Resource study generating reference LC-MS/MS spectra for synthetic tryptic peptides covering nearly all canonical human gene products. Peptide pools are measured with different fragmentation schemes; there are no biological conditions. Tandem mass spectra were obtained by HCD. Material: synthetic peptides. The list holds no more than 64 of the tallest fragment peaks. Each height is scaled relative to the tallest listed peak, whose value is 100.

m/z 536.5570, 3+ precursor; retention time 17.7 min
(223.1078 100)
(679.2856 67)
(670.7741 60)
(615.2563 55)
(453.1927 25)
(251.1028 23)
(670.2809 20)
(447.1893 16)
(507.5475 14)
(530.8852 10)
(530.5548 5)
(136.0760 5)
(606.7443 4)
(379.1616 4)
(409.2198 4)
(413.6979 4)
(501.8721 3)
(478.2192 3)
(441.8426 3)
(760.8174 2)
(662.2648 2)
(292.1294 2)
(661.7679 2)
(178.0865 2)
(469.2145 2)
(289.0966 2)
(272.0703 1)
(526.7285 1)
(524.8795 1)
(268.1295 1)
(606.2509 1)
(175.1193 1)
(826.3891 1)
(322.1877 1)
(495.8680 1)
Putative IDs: {"SYQC[Carbamidomethyl]NEC[Carbamidomethyl]EKSFR": "99%"}
PTMs: carbamidomethylation on C4 and carbamidomethylation on C7
Chemical formula: C65H98N20O24S2
Theoretical neutral mass: 1606.6504 Da
Precursor error: -0.8 ppm
Explained intensity: 93%
Backbone bonds with an ion: 8 of 11
Observed mass: 1606.649 Da
Order taken from the database: C4-N5, C7-K9
Peak assignments:
y1	175.1193
y2	322.1877
y3	409.2198
y6	826.3891
y6^2	413.6979
y7^2	478.2192
y9^2	615.2563
y10^2	679.2856
y10^3	453.1927
y11^2	760.8174
y11^3	507.5475
b2	251.1028
b3	379.1616
y7-H2O^2	469.2145
y8-NH3^2	526.7285
y9-H2O^2	606.2509
y9-NH3^2	606.7443
y10-H2O^2	670.2809
y10-NH3^2	670.7741
a2	223.1078
parent-H2O^3	530.5548
parent-NH3^3	530.8852
QC[Carbamidomethyl] internal	289.0966
YQ internal	292.1294
Y immonium	136.0760